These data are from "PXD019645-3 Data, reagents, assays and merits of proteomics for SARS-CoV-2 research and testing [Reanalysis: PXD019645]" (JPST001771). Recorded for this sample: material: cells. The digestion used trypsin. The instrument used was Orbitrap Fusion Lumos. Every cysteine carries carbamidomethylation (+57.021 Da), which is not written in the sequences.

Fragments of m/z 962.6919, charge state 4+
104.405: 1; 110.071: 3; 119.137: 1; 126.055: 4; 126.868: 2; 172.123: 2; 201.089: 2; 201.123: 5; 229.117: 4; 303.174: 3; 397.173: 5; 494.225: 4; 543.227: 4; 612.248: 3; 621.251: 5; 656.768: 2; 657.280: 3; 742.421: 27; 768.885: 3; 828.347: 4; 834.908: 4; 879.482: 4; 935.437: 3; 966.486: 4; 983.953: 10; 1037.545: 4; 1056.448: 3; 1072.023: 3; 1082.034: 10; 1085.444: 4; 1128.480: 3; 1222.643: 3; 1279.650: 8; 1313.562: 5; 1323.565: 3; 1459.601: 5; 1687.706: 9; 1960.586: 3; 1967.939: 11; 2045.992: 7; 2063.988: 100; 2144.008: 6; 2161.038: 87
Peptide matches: {"VEPTDRDGGEAGESSAEPPPSDMGTVGGQASHPQTLGAR": "90%"}
Mods: none
Mass error: +0.9 ppm
Backbone bonds with an ion: 13 of 38
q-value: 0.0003
Explained peaks: immonium H 110.071; a2 201.123; b2 229.117; y3 303.174; internal-PPSD 397.173; internal-PPPSD 494.225; b13++ 657.280; y7 742.421; y16++ 768.885; y8 879.482; y19++ 935.437; y10 1037.545; b10 1056.448; y22-H2O++ 1072.023; y12 1222.643; y13 1279.650; b13 1313.562; b17 1687.706; y21-H2O 2045.992; y21 2063.988; y22-NH3 2144.008; y22 2161.038